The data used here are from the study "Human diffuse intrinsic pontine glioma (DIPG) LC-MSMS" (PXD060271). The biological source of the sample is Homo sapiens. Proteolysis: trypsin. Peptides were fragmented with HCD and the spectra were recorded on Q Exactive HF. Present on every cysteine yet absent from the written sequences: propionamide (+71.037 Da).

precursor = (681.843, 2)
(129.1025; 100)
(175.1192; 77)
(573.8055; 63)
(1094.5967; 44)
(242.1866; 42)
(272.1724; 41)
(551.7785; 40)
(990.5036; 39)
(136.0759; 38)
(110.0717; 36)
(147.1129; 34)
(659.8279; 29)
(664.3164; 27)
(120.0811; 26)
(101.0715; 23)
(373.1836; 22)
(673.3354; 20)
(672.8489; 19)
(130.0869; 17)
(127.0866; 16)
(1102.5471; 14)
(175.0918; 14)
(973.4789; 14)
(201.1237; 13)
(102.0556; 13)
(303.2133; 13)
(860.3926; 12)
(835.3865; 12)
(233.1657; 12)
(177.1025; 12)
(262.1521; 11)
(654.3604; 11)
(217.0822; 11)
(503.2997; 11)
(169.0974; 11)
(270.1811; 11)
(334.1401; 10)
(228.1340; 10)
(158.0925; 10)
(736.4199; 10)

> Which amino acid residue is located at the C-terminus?
R (arginine).

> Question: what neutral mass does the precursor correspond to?
The m/z less the proton mass (1.00728), all multiplied by 2, is 1361.671 Da.

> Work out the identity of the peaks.
mz,ion
175.1192,y1 +R
503.2997,y4 +LSQ
990.5036,y8
573.8055,y9^2 +R
217.0822,b2 +TD
373.1836,b3 +R
860.3926,b7
973.4789,b8 +L
158.0925,y1-NH3
673.3354,precursor-NH3^2
101.0715,immonium Q
102.0556,immonium E
120.0811,immonium F

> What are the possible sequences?
TDRPNFELSQR
Confidence: very strong, 99%

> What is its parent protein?
Outer kinetochore KNL1 complex subunit KNL1 (KNL1, Q8NG31), residues 996 to 1006.

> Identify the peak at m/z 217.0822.
m/z 217.0822 is assigned as b2, that is, the first 2 residues (TD), charge 1+.

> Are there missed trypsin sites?
None.

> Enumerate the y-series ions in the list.
y1, y4, y8 and y9.